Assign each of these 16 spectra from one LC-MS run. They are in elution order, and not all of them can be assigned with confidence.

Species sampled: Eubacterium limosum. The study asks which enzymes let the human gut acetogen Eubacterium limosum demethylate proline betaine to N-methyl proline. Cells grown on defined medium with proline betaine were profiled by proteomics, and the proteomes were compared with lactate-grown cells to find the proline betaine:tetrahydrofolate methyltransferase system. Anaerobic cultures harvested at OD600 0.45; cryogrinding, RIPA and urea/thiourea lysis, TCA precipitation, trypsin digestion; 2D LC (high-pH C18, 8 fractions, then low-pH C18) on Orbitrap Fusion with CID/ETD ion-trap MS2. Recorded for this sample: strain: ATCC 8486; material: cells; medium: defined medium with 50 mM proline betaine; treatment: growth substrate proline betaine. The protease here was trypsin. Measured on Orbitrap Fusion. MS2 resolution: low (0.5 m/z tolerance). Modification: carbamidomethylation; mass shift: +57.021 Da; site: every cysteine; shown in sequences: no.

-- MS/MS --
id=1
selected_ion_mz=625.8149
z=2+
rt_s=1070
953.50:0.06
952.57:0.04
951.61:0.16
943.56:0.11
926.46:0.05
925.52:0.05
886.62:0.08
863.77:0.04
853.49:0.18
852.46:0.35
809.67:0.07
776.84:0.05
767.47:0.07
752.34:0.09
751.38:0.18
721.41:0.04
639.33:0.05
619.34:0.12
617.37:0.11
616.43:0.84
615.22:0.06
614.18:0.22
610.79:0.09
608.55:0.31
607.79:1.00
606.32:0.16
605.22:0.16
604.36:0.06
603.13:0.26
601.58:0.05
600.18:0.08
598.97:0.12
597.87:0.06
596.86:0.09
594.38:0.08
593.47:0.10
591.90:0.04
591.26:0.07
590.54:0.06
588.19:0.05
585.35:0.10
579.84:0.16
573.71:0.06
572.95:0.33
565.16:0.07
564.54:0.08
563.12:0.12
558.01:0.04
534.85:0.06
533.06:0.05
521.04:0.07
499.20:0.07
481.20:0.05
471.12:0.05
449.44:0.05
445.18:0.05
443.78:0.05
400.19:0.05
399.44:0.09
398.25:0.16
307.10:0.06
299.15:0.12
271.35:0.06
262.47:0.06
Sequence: GGAIVTGTQSACK as its M+1 isotope
P(correct): 99%
Modified residues: only the fixed ones; Backbone bonds with an ion: 6 of 12; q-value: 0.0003
Ion assignments:
299.15,b4
307.10,y2
398.25,b5
593.47,y5
596.86,y12^2
616.43,prec-H2O^2
639.33,b8-H2O
751.38,y7
752.34,y7 M+1
767.47,b9-H2O
852.46,y8
853.49,y8 M+1
925.52,b11-H2O
926.46,b11-NH3
943.56,b11
951.61,y9
952.57,y9 M+1

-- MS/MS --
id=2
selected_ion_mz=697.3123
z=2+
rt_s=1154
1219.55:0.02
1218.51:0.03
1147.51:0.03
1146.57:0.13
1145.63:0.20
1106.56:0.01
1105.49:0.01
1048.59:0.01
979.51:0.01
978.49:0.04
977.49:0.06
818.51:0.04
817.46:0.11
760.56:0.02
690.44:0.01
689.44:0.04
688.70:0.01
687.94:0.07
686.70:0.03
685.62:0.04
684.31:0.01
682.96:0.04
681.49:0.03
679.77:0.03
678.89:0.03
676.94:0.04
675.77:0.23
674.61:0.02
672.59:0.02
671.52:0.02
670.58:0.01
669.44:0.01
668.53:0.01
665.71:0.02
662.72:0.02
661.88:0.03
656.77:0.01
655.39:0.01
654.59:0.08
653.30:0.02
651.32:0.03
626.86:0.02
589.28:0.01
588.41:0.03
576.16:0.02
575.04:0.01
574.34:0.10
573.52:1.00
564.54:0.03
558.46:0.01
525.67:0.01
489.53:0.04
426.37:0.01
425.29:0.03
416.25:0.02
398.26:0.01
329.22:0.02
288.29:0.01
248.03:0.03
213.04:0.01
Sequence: SCPACGATYHIR as its M+1 isotope
P(correct): 99%
Modified residues: only the fixed ones; Backbone bonds with an ion: 9 of 11; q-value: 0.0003
Ion assignments:
248.03,b2
425.29,y3
426.37,y3 M+1
489.53,y8^2
573.52,y10^2
588.41,y4
589.28,y4 M+1
687.94,prec-H2O^2
689.44,y5
690.44,y5 M+1
760.56,y6
817.46,y7
818.51,y7 M+1
977.49,y8
978.49,y8 M+1
1105.49,b10
1145.63,y10
1146.57,y10 M+1
1218.51,b11
1219.55,b11 M+1

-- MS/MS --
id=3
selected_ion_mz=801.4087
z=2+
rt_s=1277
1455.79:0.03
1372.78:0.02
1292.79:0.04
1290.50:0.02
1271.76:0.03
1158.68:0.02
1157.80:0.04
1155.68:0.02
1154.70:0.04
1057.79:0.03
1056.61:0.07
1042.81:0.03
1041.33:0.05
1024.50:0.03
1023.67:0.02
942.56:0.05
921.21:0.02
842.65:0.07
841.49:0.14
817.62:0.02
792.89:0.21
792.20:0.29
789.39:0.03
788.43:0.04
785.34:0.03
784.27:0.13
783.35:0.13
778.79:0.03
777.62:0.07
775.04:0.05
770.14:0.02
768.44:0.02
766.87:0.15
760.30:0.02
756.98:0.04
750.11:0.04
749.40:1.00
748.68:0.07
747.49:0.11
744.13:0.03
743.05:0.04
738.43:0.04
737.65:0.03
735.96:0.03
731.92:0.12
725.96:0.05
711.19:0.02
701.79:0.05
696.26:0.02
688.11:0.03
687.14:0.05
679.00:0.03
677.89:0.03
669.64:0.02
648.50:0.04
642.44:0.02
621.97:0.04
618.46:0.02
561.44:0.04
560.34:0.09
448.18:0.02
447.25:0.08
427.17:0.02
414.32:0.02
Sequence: NNTNTNTPAIIHYK as its M+1 isotope
P(correct): 99%
Modified residues: none; Backbone bonds with an ion: 7 of 13; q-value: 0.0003
Ion assignments:
427.17,b4-NH3
447.25,y3
448.18,y3 M+1
560.34,y4
561.44,y4 M+1
760.30,b7
792.20,prec-H2O^2
792.89,prec-NH3^2
841.49,y7
842.65,y7 M+1
942.56,y8
1024.50,b10-NH3
1056.61,y9
1057.79,y9 M+1
1154.70,b11
1155.68,b11 M+1
1271.76,y11
1372.78,y12

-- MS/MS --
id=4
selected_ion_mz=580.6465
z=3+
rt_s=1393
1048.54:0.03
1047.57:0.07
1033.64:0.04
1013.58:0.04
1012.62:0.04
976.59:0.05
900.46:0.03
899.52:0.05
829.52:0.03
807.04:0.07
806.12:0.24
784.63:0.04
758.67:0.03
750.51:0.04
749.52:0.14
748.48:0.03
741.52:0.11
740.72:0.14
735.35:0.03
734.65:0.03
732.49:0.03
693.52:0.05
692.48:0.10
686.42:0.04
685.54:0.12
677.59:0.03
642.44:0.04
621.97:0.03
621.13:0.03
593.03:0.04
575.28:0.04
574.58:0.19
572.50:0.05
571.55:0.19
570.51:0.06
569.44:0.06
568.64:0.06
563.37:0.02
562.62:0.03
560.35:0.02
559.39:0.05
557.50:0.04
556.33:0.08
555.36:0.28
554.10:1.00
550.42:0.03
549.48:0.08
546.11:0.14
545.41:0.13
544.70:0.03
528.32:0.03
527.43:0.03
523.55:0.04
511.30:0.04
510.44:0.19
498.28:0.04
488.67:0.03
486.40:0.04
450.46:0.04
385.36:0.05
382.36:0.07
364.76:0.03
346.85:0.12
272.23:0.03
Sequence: KIQSEFNEAHGIIPR as its M+1 isotope
P(correct): 99%
Modified residues: none; Backbone bonds with an ion: 8 of 14; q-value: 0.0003
Ion assignments:
272.23,y2
346.85,y6^2
382.36,y7^2
385.36,y3
555.36,y5
556.33,y5 M+1
574.58,prec-H2O^3
685.54,y12^2
692.48,y6
693.52,y6 M+1
749.52,y13^2
806.12,y14^2
829.52,b7-H2O
976.59,b8
1047.57,b9
1048.54,b9 M+1

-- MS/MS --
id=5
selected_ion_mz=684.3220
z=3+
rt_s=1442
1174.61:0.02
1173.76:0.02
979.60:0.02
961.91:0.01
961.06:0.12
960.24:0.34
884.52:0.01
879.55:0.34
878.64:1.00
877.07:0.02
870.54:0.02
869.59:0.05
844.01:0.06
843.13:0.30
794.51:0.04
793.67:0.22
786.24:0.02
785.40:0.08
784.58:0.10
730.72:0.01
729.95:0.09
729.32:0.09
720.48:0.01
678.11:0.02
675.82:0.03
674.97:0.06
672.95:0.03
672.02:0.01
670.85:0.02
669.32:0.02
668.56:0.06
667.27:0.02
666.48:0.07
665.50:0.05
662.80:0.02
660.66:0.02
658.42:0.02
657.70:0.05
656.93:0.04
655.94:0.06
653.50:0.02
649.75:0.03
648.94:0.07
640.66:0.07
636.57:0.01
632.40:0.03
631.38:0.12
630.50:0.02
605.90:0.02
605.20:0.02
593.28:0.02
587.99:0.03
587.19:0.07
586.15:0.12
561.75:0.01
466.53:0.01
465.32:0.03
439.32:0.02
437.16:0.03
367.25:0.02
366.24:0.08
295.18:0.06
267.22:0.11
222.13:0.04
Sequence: MYAVQFHPEVEHSQYGK as its M+1 isotope
P(correct): 99%
Modified residues: none; Backbone bonds with an ion: 7 of 16; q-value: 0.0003
Ion assignments:
267.22,a2
295.18,b2
366.24,b3
586.15,y15^3
593.28,b5
655.94,y11^2
666.48,b11^2
678.11,prec-H2O^3
729.32,y12^2
784.58,y13-H2O^2
793.67,y13^2
843.13,y14^2
878.64,y15^2
960.24,y16^2

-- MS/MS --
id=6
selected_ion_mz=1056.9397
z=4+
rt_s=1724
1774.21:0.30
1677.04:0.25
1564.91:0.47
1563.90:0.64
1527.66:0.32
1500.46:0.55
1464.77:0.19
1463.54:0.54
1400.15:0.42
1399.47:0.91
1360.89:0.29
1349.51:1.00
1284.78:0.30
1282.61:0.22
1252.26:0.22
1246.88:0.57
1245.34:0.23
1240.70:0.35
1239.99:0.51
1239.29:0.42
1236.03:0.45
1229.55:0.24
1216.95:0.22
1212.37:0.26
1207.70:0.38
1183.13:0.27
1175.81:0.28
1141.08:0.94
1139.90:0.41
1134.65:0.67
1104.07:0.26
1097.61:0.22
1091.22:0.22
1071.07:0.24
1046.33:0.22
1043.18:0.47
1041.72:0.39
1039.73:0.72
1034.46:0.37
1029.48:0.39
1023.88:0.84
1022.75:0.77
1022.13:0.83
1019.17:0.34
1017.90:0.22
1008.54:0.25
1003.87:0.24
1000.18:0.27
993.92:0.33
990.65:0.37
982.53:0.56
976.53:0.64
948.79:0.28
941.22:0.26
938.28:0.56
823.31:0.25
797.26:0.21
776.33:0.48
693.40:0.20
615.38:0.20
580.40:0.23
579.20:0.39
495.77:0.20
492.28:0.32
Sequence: MYEQTAQ(deam)EQTAEQQSADQKGDDDVVEAEYEEVSDDDK
P(correct): 20%
Also possible: MYEQ(deam)TAQEQTAEQQSADQKGDDDVVEAEYEEVSDDDK [20%]; MYEQTAQEQTAEQ(deam)QSADQKGDDDVVEAEYEEVSDDDK [10%]; MYEQTAQEQ(deam)TAEQQSADQKGDDDVVEAEYEEVSDDDK [10%]
The doubt is over which residue is modified.
Ion assignments, assuming the first:
492.28,y4
579.20,y5
982.53,b8
1236.03,y22^2
1282.61,b11
1349.51,b24^2
1399.47,b25^2
1463.54,b26^2
1527.66,y13
1563.90,b28^2
1774.21,b31^2

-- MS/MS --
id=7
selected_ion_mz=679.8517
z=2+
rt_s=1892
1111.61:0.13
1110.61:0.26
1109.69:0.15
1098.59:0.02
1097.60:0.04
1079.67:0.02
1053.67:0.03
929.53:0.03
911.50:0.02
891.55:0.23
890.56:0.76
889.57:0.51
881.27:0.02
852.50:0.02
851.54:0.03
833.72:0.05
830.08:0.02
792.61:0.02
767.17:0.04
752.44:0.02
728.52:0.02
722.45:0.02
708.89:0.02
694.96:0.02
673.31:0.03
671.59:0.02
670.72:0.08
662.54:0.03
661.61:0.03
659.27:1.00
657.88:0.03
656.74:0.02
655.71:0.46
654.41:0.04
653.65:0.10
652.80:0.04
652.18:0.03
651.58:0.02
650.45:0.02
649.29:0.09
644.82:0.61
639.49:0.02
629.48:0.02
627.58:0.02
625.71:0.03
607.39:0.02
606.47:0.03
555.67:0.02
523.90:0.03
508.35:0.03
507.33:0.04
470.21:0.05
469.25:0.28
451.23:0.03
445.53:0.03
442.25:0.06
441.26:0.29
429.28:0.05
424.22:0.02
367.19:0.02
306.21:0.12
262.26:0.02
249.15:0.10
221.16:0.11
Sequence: TFGYPSVVFVN(deam)K
P(correct): 98%
Modified residues: deamidation on N11; Backbone bonds with an ion: 7 of 11; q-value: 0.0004
Ion assignments:
221.16,a2
249.15,b2
262.26,y2
306.21,b3
441.26,a4
451.23,b4-H2O
469.25,b4
470.21,b4 M+1
508.35,y4
607.39,y5
629.48,y11^2
752.44,b7
851.54,b8
852.50,b8 M+1
890.56,y8
891.55,y8 M+1
1053.67,y9
1097.60,b10
1098.59,b10 M+1
1110.61,y10
1111.61,y10 M+1

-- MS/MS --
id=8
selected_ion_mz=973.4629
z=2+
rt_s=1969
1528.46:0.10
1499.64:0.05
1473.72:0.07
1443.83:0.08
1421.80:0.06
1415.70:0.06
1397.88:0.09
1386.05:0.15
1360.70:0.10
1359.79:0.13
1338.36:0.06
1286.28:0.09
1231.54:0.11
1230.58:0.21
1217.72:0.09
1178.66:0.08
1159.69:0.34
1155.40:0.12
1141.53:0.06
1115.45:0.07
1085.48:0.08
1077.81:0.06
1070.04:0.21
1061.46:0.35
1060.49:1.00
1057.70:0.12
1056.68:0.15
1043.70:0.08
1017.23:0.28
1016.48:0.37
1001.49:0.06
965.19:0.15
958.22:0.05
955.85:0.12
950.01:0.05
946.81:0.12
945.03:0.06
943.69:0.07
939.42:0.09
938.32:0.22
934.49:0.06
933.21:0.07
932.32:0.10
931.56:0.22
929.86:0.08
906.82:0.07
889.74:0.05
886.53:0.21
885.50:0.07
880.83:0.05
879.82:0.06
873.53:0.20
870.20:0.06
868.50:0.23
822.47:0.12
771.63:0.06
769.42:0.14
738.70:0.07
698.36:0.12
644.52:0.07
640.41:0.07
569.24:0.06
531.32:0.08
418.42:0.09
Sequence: EAGESIEAVN(deam)DWLLENR
P(correct): 95%
Modified residues: deamidation on N10; Backbone bonds with an ion: 9 of 16; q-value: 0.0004
Ion assignments:
418.42,y3
531.32,y4
569.24,b6-H2O
644.52,y5
698.36,b7-H2O
769.42,b8-H2O
868.50,b9-H2O
873.53,y15^2
886.53,b9
1001.49,b10
1060.49,y8
1061.46,y8 M+1
1141.53,y9-H2O
1159.69,y9
1230.58,y10
1231.54,y10 M+1
1359.79,y11
1360.70,y11 M+1
1415.70,b13

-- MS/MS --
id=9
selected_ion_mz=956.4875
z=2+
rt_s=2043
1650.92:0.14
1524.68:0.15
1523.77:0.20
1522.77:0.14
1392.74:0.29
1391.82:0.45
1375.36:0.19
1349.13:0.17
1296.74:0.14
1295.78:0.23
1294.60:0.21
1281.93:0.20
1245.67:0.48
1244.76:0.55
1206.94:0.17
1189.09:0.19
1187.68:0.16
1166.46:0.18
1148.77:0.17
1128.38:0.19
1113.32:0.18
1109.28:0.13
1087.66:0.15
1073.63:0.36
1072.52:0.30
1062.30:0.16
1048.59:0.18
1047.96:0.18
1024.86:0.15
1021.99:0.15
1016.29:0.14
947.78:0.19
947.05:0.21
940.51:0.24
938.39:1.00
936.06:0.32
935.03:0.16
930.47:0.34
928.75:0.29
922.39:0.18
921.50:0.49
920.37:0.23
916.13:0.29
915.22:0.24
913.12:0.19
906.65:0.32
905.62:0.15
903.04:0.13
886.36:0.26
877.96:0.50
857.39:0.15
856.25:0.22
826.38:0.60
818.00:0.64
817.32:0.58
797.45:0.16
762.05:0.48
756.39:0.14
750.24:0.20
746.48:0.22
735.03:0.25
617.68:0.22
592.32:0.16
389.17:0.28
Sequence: FIQMFGDVVQEIDKNK as its M+1 isotope
P(correct): 99%
Modified residues: none; Backbone bonds with an ion: 8 of 15; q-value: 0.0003
Ion assignments:
389.17,y3 or b3
746.48,y6
762.05,y13^2
826.38,y14^2 or b14^2
920.37,b8-H2O
938.39,b8
947.05,prec-H2O^2
1072.52,y9
1187.68,y10
1244.76,y11
1245.67,y11 M+1
1294.60,b11
1391.82,y12
1392.74,y12 M+1
1522.77,y13 or b13
1650.92,y14 or b14

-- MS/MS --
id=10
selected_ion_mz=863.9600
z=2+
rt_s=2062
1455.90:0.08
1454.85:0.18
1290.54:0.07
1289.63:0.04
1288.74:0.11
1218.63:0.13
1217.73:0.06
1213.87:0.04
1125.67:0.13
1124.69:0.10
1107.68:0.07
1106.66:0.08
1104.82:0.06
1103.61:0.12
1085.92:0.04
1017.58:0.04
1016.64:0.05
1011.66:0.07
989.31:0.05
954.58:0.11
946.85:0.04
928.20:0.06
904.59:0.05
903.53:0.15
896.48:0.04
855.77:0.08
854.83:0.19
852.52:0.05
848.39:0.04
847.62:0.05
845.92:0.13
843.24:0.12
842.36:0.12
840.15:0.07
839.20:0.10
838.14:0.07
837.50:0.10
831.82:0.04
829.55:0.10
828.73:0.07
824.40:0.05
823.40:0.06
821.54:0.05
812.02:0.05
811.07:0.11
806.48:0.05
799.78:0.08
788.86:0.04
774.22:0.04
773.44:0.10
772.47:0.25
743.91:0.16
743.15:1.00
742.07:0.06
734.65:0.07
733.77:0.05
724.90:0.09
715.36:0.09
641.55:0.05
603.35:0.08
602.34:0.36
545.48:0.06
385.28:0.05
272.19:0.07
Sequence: AGIPVANSLMGLGCIPR as its M+1 isotope
P(correct): 99%
Modified residues: only the fixed ones; Backbone bonds with an ion: 12 of 16; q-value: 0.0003
Ion assignments:
272.19,y2
385.28,y3
545.48,y4
602.34,y5
603.35,y5 M+1
715.36,y6
743.15,y14^2
772.47,y7
773.44,y7 M+1
806.48,b9-NH3
823.40,b9
854.83,prec-H2O^2
903.53,y8
904.59,y8 M+1
954.58,b10
1011.66,b11
1016.64,y9
1103.61,y10
1106.66,b12-H2O
1124.69,b12
1217.73,y11
1288.74,y12
1289.63,y12 M+1
1454.85,b15
1455.90,b15 M+1

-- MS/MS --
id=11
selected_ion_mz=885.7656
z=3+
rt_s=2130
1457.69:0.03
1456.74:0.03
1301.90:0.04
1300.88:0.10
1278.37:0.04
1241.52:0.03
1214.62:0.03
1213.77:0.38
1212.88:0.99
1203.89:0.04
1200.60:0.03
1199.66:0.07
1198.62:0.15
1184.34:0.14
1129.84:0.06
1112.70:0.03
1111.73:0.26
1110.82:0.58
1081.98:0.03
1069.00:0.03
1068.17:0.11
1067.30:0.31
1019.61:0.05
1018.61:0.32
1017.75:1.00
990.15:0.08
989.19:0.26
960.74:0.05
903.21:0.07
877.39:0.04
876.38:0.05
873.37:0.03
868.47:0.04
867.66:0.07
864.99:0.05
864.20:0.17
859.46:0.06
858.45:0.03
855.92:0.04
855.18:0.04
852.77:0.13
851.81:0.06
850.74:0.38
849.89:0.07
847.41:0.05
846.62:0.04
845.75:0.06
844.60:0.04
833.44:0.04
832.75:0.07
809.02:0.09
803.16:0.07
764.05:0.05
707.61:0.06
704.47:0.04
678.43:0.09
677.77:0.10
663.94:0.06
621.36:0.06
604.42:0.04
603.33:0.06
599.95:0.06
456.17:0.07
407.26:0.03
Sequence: VMGFSVGGDDYLSKPFSYTELVSR as its M+1 isotope
P(correct): 99%
Modified residues: none; Backbone bonds with an ion: 15 of 23; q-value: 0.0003
Ion assignments:
599.95,y10^2
678.43,b7
704.47,y6
764.05,y13^2
809.02,y22^3
845.75,y14^2
850.74,b9 or b16^2
852.77,y23^3
867.66,y7
868.47,y7 M+1
903.21,y15^2
960.74,y16^2
989.19,y17^2
1017.75,y18^2
1067.30,y19^2
1110.82,y20^2
1184.34,y21^2
1198.62,y10
1199.66,y10 M+1
1212.88,y22^2
1241.52,b12
1278.37,y23^2
1456.74,b14
1457.69,b14 M+1

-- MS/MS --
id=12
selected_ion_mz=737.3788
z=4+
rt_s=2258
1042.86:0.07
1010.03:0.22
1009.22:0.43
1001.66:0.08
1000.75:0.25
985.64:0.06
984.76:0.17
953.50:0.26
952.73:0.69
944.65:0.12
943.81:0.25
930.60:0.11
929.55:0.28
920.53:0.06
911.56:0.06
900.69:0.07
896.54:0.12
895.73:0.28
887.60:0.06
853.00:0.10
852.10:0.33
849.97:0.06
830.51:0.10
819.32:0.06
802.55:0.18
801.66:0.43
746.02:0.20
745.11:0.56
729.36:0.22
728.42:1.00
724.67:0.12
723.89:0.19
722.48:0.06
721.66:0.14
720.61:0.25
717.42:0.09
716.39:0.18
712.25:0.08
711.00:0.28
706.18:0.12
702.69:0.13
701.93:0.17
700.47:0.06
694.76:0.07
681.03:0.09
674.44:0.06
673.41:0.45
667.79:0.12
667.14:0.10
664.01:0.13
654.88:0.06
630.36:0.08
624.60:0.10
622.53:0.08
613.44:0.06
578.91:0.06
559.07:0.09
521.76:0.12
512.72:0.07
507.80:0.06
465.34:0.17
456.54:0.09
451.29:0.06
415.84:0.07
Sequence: TKELGTEAVINSTIGALMDDHGDLVAFK as its M+1 isotope
P(correct): 90%
Modified residues: none; Backbone bonds with an ion: 11 of 27; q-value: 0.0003
Ion assignments:
415.84,b8^2
465.34,b9^2
521.76,b10^2
578.91,b11^2
622.53,b12^2
630.36,b6
681.03,y12^2
706.18,y20^3
716.39,y13^2
720.61,b14-H2O^2
745.11,y14^2
801.66,y15^2
830.51,b8
849.97,b17^2
852.10,y16^2
895.73,y17^2
911.56,b9-H2O
929.55,b9
930.60,b9 M+1
952.73,y18^2
1009.22,y19^2

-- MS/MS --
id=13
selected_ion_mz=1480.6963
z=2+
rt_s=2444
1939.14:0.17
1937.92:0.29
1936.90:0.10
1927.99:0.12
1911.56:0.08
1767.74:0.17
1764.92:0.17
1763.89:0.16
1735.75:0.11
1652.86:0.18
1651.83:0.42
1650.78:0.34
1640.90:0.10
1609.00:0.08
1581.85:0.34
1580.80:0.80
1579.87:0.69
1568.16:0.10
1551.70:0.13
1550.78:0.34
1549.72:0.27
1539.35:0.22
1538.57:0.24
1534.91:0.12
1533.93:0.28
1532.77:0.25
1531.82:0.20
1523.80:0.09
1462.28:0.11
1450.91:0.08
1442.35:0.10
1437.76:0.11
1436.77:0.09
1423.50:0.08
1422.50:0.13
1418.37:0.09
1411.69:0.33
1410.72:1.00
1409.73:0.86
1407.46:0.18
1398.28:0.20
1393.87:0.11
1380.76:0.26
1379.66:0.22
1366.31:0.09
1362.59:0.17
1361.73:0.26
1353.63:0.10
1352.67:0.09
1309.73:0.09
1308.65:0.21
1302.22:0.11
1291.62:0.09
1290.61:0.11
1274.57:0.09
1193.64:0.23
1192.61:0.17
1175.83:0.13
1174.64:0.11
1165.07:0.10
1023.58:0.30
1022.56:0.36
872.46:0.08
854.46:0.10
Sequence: DIETTALGACYLAGLGCGIFEN(deam)EDQIK as its M+1 isotope
P(correct): 70%
Also possible: DIETTALGACYLAGLGCGIFENEDQ(deam)IK as its M+1 isotope [10%]; DIETTALGACYLAGLGCGIFENEDQIK as its M+2 isotope [5%]
The extra dalton could be deamidation or an isotope peak.
Ion assignments, assuming the first:
854.46,b9-H2O
872.46,b9
1165.07,y21^2
1193.64,y10
1290.61,b12-H2O
1291.62,b12-H2O M+1
1308.65,b12
1309.73,b12 M+1
1353.63,y11
1361.73,b13-H2O
1362.59,b13-H2O M+1
1366.31,y25^2
1379.66,b13
1410.72,y12
1411.69,y12 M+1
1436.77,b14
1523.80,y13
1531.82,b15-H2O
1549.72,b15
1580.80,y14
1581.85,y14 M+1
1651.83,y15
1652.86,y15 M+1
1764.92,y16
1927.99,y17
1936.90,b19

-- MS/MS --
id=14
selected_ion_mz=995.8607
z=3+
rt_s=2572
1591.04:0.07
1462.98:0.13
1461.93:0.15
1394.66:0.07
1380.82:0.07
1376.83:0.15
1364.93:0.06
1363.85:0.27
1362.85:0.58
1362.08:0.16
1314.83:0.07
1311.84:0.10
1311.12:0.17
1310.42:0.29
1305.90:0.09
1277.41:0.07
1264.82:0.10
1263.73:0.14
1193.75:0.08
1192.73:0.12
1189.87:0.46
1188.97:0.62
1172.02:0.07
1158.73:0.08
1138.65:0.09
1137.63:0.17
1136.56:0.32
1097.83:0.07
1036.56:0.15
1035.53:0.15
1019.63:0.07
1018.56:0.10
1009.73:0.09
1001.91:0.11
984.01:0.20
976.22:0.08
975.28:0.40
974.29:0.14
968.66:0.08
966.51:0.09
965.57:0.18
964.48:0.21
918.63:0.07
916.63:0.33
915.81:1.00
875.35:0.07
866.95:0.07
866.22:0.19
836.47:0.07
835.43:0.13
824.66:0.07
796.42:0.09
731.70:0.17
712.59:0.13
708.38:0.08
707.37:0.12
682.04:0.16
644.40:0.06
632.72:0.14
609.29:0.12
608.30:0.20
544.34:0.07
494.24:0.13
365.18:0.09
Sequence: VPVPTGSLTQLVAVVEGTVTAEQVNEAM(ox)K as its M+2 isotope
P(correct): 98%
Modified residues: oxidation on M28; Backbone bonds with an ion: 13 of 28; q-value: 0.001
Ion assignments:
365.18,y3
494.24,y4
608.30,y5
682.04,b14^2
707.37,y6
731.70,b15^2
796.42,b16^2
835.43,y7
836.47,y7 M+1
866.22,b18-H2O^2
915.81,b19-H2O^2
964.48,y8
975.28,b20^2
1018.56,y9-NH3
1019.63,y9-NH3 M+1
1035.53,y9
1136.56,y10
1137.63,y10 M+1
1188.97,b24^2
1192.73,b12
1193.75,b12 M+1
1263.73,b13
1264.82,b13 M+1
1310.42,b26^2
1362.85,b14
1363.85,b14 M+1
1461.93,b15
1462.98,b15 M+1
1591.04,b16

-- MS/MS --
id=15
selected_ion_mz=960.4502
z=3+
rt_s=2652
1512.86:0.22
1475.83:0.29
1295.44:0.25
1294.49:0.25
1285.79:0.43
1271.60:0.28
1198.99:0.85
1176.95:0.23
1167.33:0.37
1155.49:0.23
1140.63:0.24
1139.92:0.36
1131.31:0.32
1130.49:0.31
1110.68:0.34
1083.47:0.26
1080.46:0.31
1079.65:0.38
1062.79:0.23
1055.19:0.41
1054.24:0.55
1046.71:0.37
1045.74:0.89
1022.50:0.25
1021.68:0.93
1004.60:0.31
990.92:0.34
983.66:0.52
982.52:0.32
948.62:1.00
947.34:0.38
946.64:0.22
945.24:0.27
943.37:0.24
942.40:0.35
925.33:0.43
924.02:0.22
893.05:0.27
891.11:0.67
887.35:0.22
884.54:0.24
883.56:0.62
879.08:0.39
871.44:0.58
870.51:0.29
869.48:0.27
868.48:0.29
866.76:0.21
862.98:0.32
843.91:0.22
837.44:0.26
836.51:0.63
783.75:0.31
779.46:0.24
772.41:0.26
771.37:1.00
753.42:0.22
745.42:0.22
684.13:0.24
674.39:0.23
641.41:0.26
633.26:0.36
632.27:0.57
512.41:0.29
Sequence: EGDDLAGIVVDSVLEASQNEGFDLNDR as its M+2 isotope
P(correct): 85%
Modified residues: none; Backbone bonds with an ion: 9 of 26; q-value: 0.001
Ion assignments:
632.27,y5
753.42,b8-H2O
771.37,b8
772.41,b8 M+1
779.46,y6
836.51,y7
837.44,y7 M+1
870.51,b9
891.11,b18-H2O^2
1004.60,y18^2
1021.68,b20^2
1054.24,y19^2
1079.65,y9
1080.46,y9 M+1
1110.68,y20^2
1285.79,b25-H2O^2
1294.49,y11
1512.86,b15

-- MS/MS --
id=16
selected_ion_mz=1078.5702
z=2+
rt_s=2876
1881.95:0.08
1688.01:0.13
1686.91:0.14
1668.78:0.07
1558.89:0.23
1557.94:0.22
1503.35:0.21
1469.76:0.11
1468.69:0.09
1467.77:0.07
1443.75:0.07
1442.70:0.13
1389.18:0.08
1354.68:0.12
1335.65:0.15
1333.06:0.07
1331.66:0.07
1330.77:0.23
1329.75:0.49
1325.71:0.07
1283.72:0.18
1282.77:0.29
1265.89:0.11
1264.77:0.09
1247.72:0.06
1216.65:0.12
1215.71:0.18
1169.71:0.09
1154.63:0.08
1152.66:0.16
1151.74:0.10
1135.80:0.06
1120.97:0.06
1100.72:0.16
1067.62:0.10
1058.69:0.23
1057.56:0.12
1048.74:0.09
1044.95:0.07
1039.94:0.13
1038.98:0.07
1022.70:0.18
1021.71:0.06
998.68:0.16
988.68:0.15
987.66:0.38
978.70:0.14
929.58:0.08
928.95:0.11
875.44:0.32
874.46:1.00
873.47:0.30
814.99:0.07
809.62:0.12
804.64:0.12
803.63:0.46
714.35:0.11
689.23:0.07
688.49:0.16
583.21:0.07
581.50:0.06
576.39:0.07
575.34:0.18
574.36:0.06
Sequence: LSVGLEDINDLIADLDQ(deam)ALK
P(correct): 90%
Modified residues: deamidation on Q17; Backbone bonds with an ion: 13 of 19; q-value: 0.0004
Ion assignments:
575.34,y5
576.39,y5 M+1
581.50,b6-H2O
688.49,y6
714.35,b7
803.63,y7
804.64,y7 M+1
809.62,b8-H2O
874.46,y8
875.44,y8 M+1
928.95,y17^2
978.70,y18^2
987.66,y9
988.68,y9 M+1
1100.72,y10
1151.74,b11-H2O
1152.66,b11-NH3
1169.71,b11
1215.71,y11
1216.65,y11 M+1
1264.77,b12-H2O
1282.77,b12
1283.72,b12 M+1
1325.71,a13
1329.75,y12
1330.77,y12 M+1
1442.70,y13
1443.75,y13 M+1
1468.69,b14
1557.94,y14
1558.89,y14 M+1
1686.91,y15
1688.01,y15 M+1